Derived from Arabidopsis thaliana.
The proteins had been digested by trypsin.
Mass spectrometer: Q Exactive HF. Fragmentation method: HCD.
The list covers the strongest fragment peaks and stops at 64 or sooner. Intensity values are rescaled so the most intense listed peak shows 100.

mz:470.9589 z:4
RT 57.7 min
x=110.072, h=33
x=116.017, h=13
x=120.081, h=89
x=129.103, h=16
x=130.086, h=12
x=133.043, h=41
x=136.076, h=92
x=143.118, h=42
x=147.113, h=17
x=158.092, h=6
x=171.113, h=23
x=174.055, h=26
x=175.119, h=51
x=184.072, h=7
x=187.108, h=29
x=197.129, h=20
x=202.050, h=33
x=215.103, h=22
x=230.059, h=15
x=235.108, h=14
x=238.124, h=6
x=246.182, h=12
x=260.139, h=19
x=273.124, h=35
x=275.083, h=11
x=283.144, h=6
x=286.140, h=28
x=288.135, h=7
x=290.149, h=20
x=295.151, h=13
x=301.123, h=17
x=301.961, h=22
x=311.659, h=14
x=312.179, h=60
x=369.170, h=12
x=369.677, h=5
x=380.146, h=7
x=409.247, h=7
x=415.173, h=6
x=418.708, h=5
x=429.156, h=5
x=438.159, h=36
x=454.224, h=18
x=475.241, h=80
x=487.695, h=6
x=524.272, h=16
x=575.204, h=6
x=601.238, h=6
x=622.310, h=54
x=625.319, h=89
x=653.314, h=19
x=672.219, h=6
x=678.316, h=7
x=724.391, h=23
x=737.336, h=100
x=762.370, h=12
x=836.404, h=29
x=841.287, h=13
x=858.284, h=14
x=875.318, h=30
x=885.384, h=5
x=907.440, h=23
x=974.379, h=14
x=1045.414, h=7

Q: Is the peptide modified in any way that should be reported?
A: Yes, it carries carbamidomethylation on C1.

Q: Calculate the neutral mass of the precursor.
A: 1879.806 Da, i.e. (m/z − 1.00728) × 4.

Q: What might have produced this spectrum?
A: C(+57.02)NYHNADVAVDFYHR
Estimated probability: 99%
Other possibilities: nothing close

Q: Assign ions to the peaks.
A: 110.072 is H immonium; 120.081 is F immonium; 133.043 is a1; 136.076 is Y immonium; 143.118 is internal-VA-CO; 158.092 is y1-NH3; 171.113 is internal-VA; 175.119 is y1; 187.108 is internal-DV-CO; 215.103 is internal-DV; 238.124 is y3^2; 275.083 is b2; 286.140 is internal-ADV; 295.151 is y2-NH3; 311.659 is y4^2; 312.179 is y2; 369.170 is y5^2; 415.173 is internal-NYH; 418.708 is y6^2; 429.156 is b7-H2O^2; 438.159 is b7^2; 454.224 is y7^2; 475.241 is y3; 487.695 is b8^2; 575.204 is b4; 622.310 is y4; 672.219 is b5-NH3; 737.336 is y5; 836.404 is y6; 858.284 is b7-NH3; 875.318 is b7; 907.440 is y7; 974.379 is b8; 1045.414 is b9